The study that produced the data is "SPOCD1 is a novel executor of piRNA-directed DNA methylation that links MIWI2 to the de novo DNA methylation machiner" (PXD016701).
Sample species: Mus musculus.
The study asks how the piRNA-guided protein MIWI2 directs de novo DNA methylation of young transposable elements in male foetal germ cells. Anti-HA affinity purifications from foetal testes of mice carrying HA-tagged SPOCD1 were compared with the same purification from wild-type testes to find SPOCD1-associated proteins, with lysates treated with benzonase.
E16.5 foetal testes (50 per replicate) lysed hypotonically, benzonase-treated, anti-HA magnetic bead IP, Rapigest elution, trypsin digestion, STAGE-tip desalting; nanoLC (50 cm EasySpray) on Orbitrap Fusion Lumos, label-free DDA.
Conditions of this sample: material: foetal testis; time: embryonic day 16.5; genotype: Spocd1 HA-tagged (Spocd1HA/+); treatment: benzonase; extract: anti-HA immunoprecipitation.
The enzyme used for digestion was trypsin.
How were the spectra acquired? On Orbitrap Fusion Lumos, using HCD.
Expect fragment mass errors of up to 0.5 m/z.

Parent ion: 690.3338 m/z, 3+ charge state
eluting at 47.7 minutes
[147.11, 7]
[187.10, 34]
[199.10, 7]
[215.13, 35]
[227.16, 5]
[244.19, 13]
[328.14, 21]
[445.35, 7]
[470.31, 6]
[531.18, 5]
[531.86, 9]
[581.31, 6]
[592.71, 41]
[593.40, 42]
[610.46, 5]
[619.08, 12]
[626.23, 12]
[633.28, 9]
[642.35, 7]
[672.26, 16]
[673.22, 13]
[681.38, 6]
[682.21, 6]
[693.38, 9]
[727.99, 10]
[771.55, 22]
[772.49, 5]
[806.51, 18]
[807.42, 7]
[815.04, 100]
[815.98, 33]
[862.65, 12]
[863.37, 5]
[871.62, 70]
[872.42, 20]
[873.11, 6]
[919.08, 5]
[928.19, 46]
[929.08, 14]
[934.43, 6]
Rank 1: DVLLSSGSRTDEHGNQEPK
Confidence: secure, 99%
Modified residues: none | Calculated monoisotopic mass: 2067.9821 Da | Explained intensity: 58% | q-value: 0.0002 | Source protein: Zinc finger protein 281 (Znf281, Q99LI5) | Position in protein: 193-211 | Measured neutral mass: 2067.980 Da | Residues the ladder does not order: D1-V2, S6-E17
Marked peaks: y15++ at 815.04; y16++ at 871.62; y17++ at 928.19; b2 at 215.13; a2 at 187.10; y14++ at 771.55; b3 at 328.14; y6 or b7 at 672.26; y2 at 244.19; y17+++ at 619.08; y16-H2O++ at 862.65; y13++ or b14++ at 727.99; y1 at 147.11; y16+++ at 581.31; y17-H2O++ at 919.08; y2-NH3 at 227.16